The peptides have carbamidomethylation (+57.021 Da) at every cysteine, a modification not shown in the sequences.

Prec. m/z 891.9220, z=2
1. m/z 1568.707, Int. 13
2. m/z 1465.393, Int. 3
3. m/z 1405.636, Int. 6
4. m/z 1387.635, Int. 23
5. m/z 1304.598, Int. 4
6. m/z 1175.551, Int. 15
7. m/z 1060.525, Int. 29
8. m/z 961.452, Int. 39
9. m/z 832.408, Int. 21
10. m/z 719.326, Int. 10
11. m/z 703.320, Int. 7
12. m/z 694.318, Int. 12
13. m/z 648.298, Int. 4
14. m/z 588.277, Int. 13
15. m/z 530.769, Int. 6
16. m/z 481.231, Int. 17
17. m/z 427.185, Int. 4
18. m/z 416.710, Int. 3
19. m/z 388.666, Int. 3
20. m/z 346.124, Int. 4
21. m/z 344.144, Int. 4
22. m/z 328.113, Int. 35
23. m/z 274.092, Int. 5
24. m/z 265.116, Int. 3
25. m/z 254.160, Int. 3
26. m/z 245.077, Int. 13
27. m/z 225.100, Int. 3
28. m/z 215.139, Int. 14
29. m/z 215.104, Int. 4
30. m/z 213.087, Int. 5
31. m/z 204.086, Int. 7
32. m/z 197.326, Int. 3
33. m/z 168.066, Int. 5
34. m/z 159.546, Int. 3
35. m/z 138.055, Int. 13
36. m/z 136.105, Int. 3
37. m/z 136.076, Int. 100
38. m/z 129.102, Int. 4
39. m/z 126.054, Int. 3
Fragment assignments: 136.076 is imm Y; 215.104 is internal VD; 215.139 is y2; 245.077 is internal DE; 254.160 is b2; 265.116 is internal TY; 328.113 is internal DET-H2O; 344.144 is internal EVD; 346.124 is internal DET; 416.710 is b7^2; 481.231 is b8^2; 530.769 is b9^2; 588.277 is b10^2; 648.298 is b5; 694.318 is b12-H2O^2; 703.320 is b12^2; 719.326 is b6; 832.408 is b7; 961.452 is b8; 1060.525 is b9; 1175.551 is b10; 1304.598 is b11; 1387.635 is b12-H2O; 1405.636 is b12; 1568.707 is b13
What it could be:
  RPCFSALEVDETYVP, probability 0.99
Calculated mass: 1781.8294 Da | Precursor error: +0.0 ppm | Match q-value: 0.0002 | Neutral mass: 1781.829 Da | Peptide ends: one end was not made by the enzyme | Residues whose order the peaks leave open: R1-P2, C3-S5, V14-P15

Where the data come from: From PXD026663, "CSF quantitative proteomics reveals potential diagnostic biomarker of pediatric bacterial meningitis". The sample was sourced from Homo sapiens. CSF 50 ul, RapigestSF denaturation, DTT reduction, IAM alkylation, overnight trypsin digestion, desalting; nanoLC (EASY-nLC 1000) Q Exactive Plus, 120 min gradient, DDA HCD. Experimental condition: material: cerebrospinal fluid. The proteins were cleaved with trypsin. Fragments with a clear isotope pattern were recalculated as singly charged ions.